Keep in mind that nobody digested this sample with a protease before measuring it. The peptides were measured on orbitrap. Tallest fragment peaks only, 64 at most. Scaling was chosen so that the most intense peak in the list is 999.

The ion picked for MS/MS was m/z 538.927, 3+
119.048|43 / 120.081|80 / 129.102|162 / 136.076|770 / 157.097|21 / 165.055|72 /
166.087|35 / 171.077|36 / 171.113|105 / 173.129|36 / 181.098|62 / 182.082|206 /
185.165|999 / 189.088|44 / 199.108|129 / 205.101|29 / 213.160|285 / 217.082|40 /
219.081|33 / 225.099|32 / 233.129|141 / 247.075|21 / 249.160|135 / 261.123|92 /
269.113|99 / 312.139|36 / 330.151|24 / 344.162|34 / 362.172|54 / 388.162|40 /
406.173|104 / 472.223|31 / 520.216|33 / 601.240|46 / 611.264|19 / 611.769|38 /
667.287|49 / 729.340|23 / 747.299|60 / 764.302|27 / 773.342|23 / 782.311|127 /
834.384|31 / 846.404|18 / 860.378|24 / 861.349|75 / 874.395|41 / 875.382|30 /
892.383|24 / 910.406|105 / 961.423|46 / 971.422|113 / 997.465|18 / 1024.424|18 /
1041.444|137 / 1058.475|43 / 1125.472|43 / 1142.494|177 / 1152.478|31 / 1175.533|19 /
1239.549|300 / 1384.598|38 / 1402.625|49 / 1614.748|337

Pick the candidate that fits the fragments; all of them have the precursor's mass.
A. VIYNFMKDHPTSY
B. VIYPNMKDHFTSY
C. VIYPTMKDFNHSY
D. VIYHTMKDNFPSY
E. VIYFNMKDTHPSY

Choose C, VIYPTMKDFNHSY. b and y ions that find a matching peak: 5 for A, 6 for B, 11 for C, 5 for D and 5 for E.

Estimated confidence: 99%
Peak assignments: [(120.081, "immonium F"), (136.076, "immonium Y"), (171.113, "PT-CO internal"), (181.098, "PT-H2O internal"), (182.082, "y1+"), (185.165, "a2+"), (199.108, "PT internal"), (213.160, "b2+"), (225.099, "HS internal"), (233.129, "YP-CO internal"), (261.123, "YP internal"), (269.113, "y2+"), (312.139, "PTM-H2O internal"), (330.151, "PTM internal"), (344.162, "YPT-H2O internal"), (362.172, "YPT internal"), (388.162, "y3-H2O+"), (406.173, "y3+"), (520.216, "y4+"), (611.769, "y10-NH3++"), (667.287, "y5+"), (764.302, "y6-H2O+"), (782.311, "y6+"), (910.406, "y7+"), (1024.424, "y8-NH3+"), (1041.444, "y8+"), (1125.472, "y9-NH3+"), (1142.494, "y9+"), (1239.549, "y10+"), (1384.598, "y11-H2O+")]